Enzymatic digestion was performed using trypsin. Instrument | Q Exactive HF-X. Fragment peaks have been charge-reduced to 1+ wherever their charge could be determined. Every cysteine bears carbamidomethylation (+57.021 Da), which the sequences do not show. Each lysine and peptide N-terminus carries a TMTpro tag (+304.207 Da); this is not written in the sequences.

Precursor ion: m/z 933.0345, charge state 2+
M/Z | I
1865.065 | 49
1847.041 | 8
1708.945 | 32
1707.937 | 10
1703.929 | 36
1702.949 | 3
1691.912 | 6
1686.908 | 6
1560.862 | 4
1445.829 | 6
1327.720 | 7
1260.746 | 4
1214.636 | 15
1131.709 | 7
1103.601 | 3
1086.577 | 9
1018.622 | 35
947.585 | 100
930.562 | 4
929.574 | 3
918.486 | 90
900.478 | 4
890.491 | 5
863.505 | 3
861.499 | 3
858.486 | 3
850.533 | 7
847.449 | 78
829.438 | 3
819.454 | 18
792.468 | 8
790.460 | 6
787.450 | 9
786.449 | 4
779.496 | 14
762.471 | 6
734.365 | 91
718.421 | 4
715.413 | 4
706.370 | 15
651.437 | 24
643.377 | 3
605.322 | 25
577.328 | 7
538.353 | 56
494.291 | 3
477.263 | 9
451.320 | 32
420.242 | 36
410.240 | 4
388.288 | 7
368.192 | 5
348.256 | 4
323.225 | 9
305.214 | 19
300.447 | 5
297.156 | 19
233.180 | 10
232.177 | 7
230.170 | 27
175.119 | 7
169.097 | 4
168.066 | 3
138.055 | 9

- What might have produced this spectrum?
  #1 N(+0.98)GQEIAPAQISK [99%]

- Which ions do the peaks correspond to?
  169.097 is internal AP; 297.156 is internal PAQ; 305.214 is cleaved tag; 368.192 is internal APAQ; 410.240 is internal PAQI; 420.242 is b1; 451.320 is y1; 477.263 is b2; 538.353 is y2; 577.328 is a3; 605.322 is b3; 651.437 is y3; 706.370 is a4; 734.365 is b4; 762.471 is y4-NH3; 779.496 is y4; 819.454 is a5; 829.438 is b5-H2O; 847.449 is b5; 850.533 is y5; 890.491 is a6; 900.478 is b6-H2O; 918.486 is b6; 929.574 is y6-H2O; 930.562 is y6-NH3; 947.585 is y6; 1018.622 is y7; 1086.577 is b8; 1131.709 is y8; 1214.636 is b9; 1260.746 is y9; 1327.720 is b10; 1445.829 is y11; 1865.065 is precursor

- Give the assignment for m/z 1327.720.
  The peak at m/z 1327.720 comes from b10, that is, the first 10 residues (NGQEIAPAQI), charge 1+.

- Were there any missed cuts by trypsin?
  None.

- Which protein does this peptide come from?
  Isoform 4 of Microtubule-associated protein 4 (MAP4, P27816-4), residues 71 to 82.